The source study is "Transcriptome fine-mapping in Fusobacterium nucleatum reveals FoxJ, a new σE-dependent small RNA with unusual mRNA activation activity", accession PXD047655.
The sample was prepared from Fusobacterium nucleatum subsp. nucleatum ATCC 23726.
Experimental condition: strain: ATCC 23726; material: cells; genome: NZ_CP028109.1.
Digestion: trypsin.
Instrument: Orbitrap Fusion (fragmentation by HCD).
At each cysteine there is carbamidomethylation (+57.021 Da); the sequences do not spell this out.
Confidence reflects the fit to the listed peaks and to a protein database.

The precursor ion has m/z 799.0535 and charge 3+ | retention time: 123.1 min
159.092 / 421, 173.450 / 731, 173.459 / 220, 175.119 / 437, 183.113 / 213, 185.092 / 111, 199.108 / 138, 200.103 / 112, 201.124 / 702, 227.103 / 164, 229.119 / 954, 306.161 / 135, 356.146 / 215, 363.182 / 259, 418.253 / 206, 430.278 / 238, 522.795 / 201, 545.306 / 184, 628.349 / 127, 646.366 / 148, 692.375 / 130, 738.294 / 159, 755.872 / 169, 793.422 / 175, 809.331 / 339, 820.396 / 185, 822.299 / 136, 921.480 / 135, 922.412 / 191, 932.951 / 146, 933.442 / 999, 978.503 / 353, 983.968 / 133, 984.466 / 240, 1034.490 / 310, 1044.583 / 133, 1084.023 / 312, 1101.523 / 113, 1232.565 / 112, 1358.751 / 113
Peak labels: y1 +R 175.119; y3 +SR 418.253; y5 +LN(+0.98) 646.366; y9 1044.583; y9++ 522.795; y13++ 755.872; y14++ +E 820.396; y16++ +PE 933.442; y17++ +T 983.968; y18++ +T 1034.490; y19++ +V 1084.023; b2 +VE 229.119; y5-H2O 628.349; a2 201.124; internal TP 199.108; internal PE 227.103; internal PEE 356.146; y17++ isotope 984.466
Hits:
- VEVTTPEEYMGDIIGDLN(+0.98)SRR [very likely, 95%]
Calculated mass: 2394.1373 Da
Precursor mass error: +0.6 ppm
Explained intensity: 55%
Backbone bonds with an ion: 10 of 20
From protein: Elongation factor G (fusA, Q8R602)
Protein positions: 608-628
Precursor neutral mass: 2394.139 Da
Stretches of unproven order: V1-E2, P6-E7, Y9-D12, I13-D16, L17-N18, S19-R20